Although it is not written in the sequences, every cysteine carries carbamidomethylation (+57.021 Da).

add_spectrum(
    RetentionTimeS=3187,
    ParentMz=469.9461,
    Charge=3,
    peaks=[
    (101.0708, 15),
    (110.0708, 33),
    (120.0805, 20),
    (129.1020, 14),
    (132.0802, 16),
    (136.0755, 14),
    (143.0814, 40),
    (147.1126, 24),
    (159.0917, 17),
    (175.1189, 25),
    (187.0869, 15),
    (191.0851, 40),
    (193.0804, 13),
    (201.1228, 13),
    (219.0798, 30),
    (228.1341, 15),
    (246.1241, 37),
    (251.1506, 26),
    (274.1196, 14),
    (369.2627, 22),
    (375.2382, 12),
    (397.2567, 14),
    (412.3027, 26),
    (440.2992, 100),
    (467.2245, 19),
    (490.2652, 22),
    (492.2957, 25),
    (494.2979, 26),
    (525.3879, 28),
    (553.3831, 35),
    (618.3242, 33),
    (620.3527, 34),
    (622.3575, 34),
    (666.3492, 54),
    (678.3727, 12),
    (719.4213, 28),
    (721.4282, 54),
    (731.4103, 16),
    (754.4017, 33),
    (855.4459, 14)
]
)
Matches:
1. RLVALTGNWHLK (confidence 99%)
Modifications: none
Monoisotopic mass: 1406.8147 Da
Precursor error: +1.3 ppm
Intensity explained: 37%
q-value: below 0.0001
Observed mass: 1406.816 Da
Order taken from the database: R1-V3, G7-W9, H10-L11
Peak assignments: b4+ 440.2992, b5+ 553.3831, b11-H2O++ 622.3575, imm(H) 110.0708, y6+ 754.4017, a5+ 525.3879, a4+ 412.3027, y1+ 147.1126, b3+ 369.2627, imm(W) 159.0917, y1-H2O+ 129.1020, y7+ 855.4459, y3+ 397.2567

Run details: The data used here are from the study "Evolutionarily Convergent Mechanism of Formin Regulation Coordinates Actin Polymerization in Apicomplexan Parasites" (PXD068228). Sample origin: Toxoplasma gondii ME49. Recorded for this sample: strain: ME49; extract: in-gel tryptic digest. The proteins had been digested by trypsin. Run on Orbitrap Eclipse.